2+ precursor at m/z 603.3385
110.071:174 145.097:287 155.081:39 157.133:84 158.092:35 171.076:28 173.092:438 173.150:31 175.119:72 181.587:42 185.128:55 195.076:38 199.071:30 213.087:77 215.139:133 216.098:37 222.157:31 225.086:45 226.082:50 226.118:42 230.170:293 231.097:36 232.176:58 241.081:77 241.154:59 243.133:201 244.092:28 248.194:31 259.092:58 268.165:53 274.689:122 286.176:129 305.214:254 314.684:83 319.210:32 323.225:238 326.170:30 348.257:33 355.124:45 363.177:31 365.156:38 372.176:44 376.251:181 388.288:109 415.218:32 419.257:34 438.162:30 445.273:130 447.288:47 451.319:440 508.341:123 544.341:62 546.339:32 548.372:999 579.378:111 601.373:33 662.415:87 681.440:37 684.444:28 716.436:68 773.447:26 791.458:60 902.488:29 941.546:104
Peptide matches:
1) TALEENPK[TMTpro] (firm)
Precursor error: +0.0 ppm
Protein: Phosducin-like protein 3 (Pdcl3, Q8BVF2)
Residues: 207-214
Taxon: Mus musculus
Precursor neutral mass: 1204.662 Da
Stretches of unproven order: T1-A2
Peak labels: 145.097 a2 | 155.081 b2-H2O | 157.133 internal AL-CO | 173.092 b2 | 185.128 internal AL | 215.139 internal LE-CO | 216.098 internal EN-CO | 226.082 internal EN-H2O | 231.097 internal EE-CO | 241.081 internal EE-H2O | 243.133 internal LE | 244.092 internal EN | 259.092 internal EE | 268.165 b3-H2O | 286.176 b3 | 305.214 tag ion | 372.176 internal LEE | 415.218 b4 | 451.319 y1 | 548.372 y2 | 662.415 y3 | 773.447 y4-H2O | 791.458 y4 | 902.488 y5-H2O

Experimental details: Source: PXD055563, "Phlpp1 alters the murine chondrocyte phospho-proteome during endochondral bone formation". Source organism: Mus musculus. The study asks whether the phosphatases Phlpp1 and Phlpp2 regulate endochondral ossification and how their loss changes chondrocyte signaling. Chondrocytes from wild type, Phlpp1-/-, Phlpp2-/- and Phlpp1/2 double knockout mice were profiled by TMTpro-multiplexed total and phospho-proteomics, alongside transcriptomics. The sample: material: chondrocytes; extract: total protein (unenriched); fraction: 08. The sample was digested using trypsin. Instrument = Orbitrap Fusion Lumos.